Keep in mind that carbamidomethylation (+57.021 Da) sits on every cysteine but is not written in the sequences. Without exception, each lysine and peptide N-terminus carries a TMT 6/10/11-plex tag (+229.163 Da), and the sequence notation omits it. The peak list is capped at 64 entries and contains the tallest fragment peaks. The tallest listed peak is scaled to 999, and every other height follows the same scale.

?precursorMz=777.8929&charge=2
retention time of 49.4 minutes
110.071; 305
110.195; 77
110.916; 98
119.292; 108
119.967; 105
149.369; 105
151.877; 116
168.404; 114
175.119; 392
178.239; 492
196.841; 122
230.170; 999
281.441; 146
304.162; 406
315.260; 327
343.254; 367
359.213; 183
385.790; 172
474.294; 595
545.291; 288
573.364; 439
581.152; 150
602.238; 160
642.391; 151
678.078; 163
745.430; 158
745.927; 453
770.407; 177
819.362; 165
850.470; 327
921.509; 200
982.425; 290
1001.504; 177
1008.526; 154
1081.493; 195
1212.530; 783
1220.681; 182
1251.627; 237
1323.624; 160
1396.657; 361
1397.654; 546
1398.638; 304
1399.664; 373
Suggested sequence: IMVYNASNEER (confidence 99%)
Chemical formula: C63[13C]4H108N17[15N]O22S
Monoisotopic mass: 1553.7711 Da
Backbone bonds with an ion: 8 of 10
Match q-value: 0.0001
Protein match: Cordon-bleu ubiquitin-like domain-containing protein (COBLL1, A0ABI7ZK83)
Neutral mass: 1553.771 Da
Ions assigned: 175.119 -> y1 | 230.170 -> whole tag | 304.162 -> y2 | 315.260 -> a1 | 343.254 -> b1 | 474.294 -> b2 | 573.364 -> b3 | 819.362 -> y7 | 850.470 -> b5 | 921.509 -> b6 | 982.425 -> y8 | 1081.493 -> y9 | 1212.530 -> y10 | 1251.627 -> b9

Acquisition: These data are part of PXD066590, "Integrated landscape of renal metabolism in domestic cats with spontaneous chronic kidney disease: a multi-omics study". Species sampled: Felis catus. Experimental condition: material: kidney medulla. Cleaved with trypsin. Source instrument: Orbitrap Fusion Lumos.